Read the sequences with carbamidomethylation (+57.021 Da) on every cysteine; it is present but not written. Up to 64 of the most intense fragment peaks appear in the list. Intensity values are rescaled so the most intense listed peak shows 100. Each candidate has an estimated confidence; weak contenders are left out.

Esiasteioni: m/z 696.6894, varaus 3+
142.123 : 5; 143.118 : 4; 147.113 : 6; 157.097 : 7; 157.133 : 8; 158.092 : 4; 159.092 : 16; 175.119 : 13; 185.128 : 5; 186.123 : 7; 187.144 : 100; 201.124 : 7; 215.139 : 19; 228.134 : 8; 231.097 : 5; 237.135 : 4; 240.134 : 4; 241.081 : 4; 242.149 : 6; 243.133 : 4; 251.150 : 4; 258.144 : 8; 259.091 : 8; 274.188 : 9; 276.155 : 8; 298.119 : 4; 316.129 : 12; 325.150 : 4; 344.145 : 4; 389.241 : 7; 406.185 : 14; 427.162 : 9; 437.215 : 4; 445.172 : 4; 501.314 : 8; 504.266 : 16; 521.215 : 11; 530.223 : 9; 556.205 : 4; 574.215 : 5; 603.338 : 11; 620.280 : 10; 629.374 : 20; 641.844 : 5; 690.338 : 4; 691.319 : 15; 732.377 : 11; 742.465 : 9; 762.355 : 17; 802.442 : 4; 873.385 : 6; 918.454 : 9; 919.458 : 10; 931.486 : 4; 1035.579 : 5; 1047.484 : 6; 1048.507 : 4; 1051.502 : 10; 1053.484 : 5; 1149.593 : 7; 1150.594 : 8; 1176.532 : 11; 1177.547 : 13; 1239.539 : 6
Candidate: LATTLVHLADYQAAVDCAR, confident
Mods: only the fixed ones; Chemical formula: C90H146N26O29S; Monoisotopic mass: 2087.0470 Da; Precursor mass error: -0.3 ppm; Bonds covered: 9 of 18; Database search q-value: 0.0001; Species: Madurella mycetomatis; Measured neutral mass: 2087.046 Da
What each peak is:
175.119 y1
406.185 y3
521.215 y4
620.280 y5
691.319 y6
762.355 y7
1053.484 y9
1239.539 y11
185.128 b2
1035.579 b10
158.092 y1-NH3
873.385 y8-NH3
157.133 a2
Apparently also in the isolation window: TIEEWEVDIEK, 2+, precursor 695.84. Ions: y1 147.113, b2 215.139, y2 276.155, y3 389.241, y4 504.266, y5 603.338, y6 732.377, y7 918.454, y9 1176.532

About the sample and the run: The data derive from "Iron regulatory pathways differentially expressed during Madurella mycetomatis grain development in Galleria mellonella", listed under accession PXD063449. The sample was taken from Madurella mycetomatis. Sample conditions: strain: MM55; material: mycelia; treatment: iron limitation; time: 7 days; medium: iron-deplete yeast nitrogen base with glucose and glutamine, pH 6.5; extract: SDS lysate, FASP tryptic digest. The digestion used trypsin. Fragmentation by HCD; spectra measured on Q Exactive.